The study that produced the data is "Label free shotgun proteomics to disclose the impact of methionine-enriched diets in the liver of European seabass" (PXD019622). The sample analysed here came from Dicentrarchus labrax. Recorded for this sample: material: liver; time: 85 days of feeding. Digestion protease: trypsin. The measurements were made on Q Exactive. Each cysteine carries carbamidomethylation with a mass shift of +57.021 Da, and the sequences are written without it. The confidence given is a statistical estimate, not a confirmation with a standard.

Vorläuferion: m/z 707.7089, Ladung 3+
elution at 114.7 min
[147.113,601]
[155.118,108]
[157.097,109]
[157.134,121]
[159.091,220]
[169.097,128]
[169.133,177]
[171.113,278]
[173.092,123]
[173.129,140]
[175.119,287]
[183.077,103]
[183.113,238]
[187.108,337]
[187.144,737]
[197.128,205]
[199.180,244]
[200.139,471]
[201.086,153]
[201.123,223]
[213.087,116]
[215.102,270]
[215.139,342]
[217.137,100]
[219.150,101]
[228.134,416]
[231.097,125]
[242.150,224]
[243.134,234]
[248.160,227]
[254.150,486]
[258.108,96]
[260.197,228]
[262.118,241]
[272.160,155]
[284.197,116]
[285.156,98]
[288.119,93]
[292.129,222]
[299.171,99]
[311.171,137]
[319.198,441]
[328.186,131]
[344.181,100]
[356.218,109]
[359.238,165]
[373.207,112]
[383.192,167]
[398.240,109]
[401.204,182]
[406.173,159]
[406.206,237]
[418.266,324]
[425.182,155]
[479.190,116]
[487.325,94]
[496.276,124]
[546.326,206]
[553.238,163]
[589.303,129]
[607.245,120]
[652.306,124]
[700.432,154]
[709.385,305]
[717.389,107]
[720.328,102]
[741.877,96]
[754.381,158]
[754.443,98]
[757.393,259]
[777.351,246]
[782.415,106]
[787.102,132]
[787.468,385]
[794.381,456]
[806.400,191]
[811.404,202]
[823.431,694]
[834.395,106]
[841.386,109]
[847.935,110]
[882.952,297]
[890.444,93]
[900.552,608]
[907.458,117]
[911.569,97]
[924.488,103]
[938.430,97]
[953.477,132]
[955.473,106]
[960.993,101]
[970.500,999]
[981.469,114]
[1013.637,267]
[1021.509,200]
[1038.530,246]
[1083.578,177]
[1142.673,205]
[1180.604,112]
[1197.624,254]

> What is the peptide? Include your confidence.
LGINNNQGINIFNYQVATK 99%

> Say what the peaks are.
y1 147.113
y2 248.160
y3 319.198
y4 418.266
y5 546.326
y6 709.385
y7 823.431
y8 970.500
y9 1083.578
y10 1197.624
b2 171.113
b3 284.197
b4 398.240
b7 754.381
b8 811.404
b9 924.488
b10 1038.530
y4-NH3++ 201.123
y7-NH3 806.400
y8-NH3 953.477
y10-NH3 1180.604
b8-NH3 794.381
b9-NH3 907.458
b10-NH3 1021.509
internal-VAT-H2O 254.150
internal-VAT 272.160
internal-GIN 285.156
internal-QGI 299.171
internal-NYQ 406.173
internal-FNY 425.182
internal-FNYQ 553.238

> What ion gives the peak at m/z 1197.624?
The ion at m/z 1197.624 is y10, corresponding to the last 10 residues (NIFNYQVATK), charge 1+.